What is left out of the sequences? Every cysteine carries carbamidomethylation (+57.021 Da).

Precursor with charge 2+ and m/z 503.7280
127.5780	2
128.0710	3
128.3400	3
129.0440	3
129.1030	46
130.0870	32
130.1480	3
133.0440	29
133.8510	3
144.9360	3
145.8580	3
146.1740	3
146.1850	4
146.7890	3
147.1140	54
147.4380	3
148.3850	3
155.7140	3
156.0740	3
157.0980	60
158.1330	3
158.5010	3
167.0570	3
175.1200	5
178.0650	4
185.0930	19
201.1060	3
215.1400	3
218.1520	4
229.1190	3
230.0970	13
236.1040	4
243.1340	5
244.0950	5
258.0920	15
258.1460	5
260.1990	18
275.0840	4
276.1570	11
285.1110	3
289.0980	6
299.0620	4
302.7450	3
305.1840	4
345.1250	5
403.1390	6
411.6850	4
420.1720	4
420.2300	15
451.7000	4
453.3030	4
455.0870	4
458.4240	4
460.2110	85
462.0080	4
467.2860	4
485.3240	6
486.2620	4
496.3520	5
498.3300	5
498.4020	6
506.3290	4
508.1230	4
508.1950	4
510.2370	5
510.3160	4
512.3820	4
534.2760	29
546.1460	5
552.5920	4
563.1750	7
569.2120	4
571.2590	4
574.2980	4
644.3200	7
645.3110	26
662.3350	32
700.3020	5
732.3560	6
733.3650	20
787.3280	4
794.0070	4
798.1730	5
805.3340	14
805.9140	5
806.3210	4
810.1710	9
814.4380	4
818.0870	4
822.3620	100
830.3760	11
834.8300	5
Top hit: SPCQNCLK - secure, 99%
Chemical formula: C39H67N13O14S2
Error: +4.2 ppm
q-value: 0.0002
Peaks accounted for:
147.1140 y1+
260.1990 y2+
420.2300 y3+
534.2760 y4+
662.3350 y5+
822.3620 y6+
411.6850 y6++
460.2110 y7++
185.0930 b2+
345.1250 b3+
129.1030 y1-H2O+
130.0870 y1-NH3+
645.3110 y5-NH3+
805.3340 y6-NH3+
451.7000 y7-NH3++
569.2120 b5-H2O+
157.0980 a2+
230.0970 int. PC-CO
258.0920 int. PC
275.0840 int. NC
289.0980 int. CQ
403.1390 int. CQN
563.1750 int. CQNC
133.0440 imm(C(cam))

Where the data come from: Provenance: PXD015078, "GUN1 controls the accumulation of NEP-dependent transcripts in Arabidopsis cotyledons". Sample organism: Arabidopsis thaliana. Sample details: strain: Col-0; genotype: wild type; material: seedlings (cotyledons); treatment: lincomycin; time: 6 days after sowing; extract: soluble protein fraction. The protease used was trypsin. Source instrument: Q Exactive.